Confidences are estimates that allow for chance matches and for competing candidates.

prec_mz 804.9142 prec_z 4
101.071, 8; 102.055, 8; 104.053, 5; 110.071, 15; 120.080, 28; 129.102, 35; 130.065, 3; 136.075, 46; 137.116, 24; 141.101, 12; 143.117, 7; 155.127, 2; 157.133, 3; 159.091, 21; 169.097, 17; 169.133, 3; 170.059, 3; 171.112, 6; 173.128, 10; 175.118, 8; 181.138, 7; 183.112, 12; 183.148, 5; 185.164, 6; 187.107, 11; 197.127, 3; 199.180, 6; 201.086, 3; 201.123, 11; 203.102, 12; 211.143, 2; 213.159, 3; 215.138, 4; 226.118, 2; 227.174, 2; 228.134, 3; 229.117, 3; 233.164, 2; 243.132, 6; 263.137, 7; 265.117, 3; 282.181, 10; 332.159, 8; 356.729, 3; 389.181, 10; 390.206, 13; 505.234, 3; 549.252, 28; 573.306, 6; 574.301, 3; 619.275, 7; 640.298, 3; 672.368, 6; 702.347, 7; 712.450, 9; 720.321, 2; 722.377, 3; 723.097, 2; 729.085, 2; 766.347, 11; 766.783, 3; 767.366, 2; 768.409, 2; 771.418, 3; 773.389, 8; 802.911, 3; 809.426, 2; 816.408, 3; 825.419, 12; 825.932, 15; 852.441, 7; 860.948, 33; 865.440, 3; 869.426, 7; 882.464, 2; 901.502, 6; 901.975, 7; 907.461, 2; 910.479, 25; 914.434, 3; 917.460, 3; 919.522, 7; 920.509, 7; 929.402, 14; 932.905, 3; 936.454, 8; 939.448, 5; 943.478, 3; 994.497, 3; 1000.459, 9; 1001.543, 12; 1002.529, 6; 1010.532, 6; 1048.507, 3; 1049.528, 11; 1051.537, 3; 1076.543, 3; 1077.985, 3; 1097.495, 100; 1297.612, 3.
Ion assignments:
Imm-Q	101.071
Imm-E	102.055
Imm-M	104.053
Imm-F	120.080
Imm-Y	136.075
internal PA-CO	141.101
internal LG-CO	143.117
internal PA	169.097
internal VP-CO	169.133
internal LG	171.112
internal TV-CO	173.128
y1	175.118
internal TV-H2O	183.112
internal VP	197.127
internal AE	201.086
internal TV	201.123
internal EI-CO	215.138
internal EI	243.132
internal PAY	332.159
b3	389.181
y3	390.206
y4	505.234
y9 2+	549.252
b5	573.306
b16 3+	574.301
y5	619.275
y11-H2O 2+	640.298
b6	702.347
y6	766.347
b14 2+	768.409
b7	773.389
b15 2+	825.419
b16-NH3 2+	852.441
b16 2+	860.948
b17-NH3 2+	901.975
b17 2+	910.479
y7	929.402
b8	936.454
y8	1000.459
b19-H2O 2+	1001.543
b19 2+	1010.532
b9	1049.528
y9	1097.495
y11	1297.612
Best hit: MKEIAEAYLGKTVTNAVVTVPAYFNDSQR picked at isotope +1, 0.90
Mods: none; Bonds covered: 20 of 28; Taxon: Homo sapiens; Measured neutral mass: 3215.628 Da (M+1 peak); Residues whose order the peaks leave open: M1-E3, I4-A5, G10-T14, S27-Q28

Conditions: Sample origin: Homo sapiens. Sample details: material: cell lysate; method: SILAC, Q Exactive; silac pair: MCF-10A vs MCF-7. Protease for the digest: trypsin. Method used for fragmentation: HCD.